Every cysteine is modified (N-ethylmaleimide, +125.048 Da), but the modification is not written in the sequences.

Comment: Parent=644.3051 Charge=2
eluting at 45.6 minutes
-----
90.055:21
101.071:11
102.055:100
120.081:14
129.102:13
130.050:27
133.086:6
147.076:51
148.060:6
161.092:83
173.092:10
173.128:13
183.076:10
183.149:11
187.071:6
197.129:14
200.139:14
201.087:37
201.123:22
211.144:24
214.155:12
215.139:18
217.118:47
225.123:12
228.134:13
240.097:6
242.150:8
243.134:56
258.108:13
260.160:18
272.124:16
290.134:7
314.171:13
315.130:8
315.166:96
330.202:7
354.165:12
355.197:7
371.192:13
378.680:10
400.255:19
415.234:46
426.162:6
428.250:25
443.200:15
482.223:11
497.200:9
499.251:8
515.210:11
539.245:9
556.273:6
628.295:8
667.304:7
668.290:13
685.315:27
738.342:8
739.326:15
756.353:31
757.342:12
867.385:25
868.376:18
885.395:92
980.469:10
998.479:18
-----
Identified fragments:
m/z 90.055: y1
m/z 161.092: y2
m/z 290.134: y3
m/z 242.150: b2
m/z 371.192: b3
m/z 499.251: b4
m/z 556.273: b5
m/z 685.315: b6
m/z 756.353: b7
m/z 885.395: b8
m/z 998.479: b9
m/z 272.124: y3-H2O
m/z 225.123: b2-NH3
m/z 354.165: b3-NH3
m/z 482.223: b4-NH3
m/z 539.245: b5-NH3
m/z 667.304: b6-H2O
m/z 668.290: b6-NH3
m/z 738.342: b7-H2O
m/z 739.326: b7-NH3
m/z 867.385: b8-H2O
m/z 868.376: b8-NH3
m/z 980.469: b9-H2O
m/z 101.071: a1
m/z 214.155: a2
m/z 240.097: internal GEA-H2O
m/z 258.108: internal GEA
m/z 314.171: internal AEL
m/z 315.130: internal EQG
m/z 102.055: imm E
Suggested sequence: QIEQGEAELEAA
Probability correct: 99%
Modifications: none; Calculated mass: 1286.5990 Da; Cleavages seen: 10 of 11; From protein: Vitellogenin-6 (vit-6, P18948); Residues: 360-371; Neutral mass: 1286.596 Da; Peptide ends: one end was not made by the enzyme

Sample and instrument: The sample analysed here came from Caenorhabditis elegans. Sample details: material: whole worms; genotype: wild type; time: day 5 of adulthood; extract: diGly (K-ε-GG) peptide enrichment; treatment: rpn-6 RNAi. Enzymatic digestion was performed using trypsin. Instrument = Q Exactive HF; fragmentation = HCD.